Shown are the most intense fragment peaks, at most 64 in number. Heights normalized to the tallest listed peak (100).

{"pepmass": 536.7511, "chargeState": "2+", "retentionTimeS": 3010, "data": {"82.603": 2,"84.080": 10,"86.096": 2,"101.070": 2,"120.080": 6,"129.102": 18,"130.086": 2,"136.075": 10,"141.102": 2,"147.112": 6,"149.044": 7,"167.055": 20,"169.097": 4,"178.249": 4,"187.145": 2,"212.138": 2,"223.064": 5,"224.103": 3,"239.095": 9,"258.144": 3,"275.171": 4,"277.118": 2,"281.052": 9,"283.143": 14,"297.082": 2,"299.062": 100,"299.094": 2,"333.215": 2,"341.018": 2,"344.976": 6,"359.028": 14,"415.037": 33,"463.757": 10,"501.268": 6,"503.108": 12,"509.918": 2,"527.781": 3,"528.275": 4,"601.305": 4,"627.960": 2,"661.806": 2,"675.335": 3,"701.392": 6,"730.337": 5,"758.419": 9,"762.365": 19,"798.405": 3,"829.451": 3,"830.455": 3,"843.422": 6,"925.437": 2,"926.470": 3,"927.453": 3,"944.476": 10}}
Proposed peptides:
1) FYSSSPEQK (prob. 0.99)
Mods: none; Formula: C48H69N11O17; Calculated mass: 1071.4873 Da; Share of listed intensity explained: 25%; Neutral mass: 1071.488 Da; Stretches of unproven order: P6-E7
Annotation: 147.112 [y1]; 275.171 [y2]; 501.268 [y4]; 675.335 [y6]; 762.365 [y7]; 925.437 [y8]; 129.102 [y1-18]; 130.086 [y1-17]; 258.144 [y2-17]; 283.143 [a2]; 84.080 [imm. K-17]; 101.070 [imm. Q]; 120.080 [imm. F]; 136.075 [imm. Y]
Further peaks fit a co-eluting peptide: KTIEYYQK, charge 2, m/z 536.79; its peaks: 730.337 [y5]; 798.405 [b6]; 843.422 [y6]; 926.470 [b7]; 944.476 [y7]

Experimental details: Digestion: trypsin. These are HCD spectra.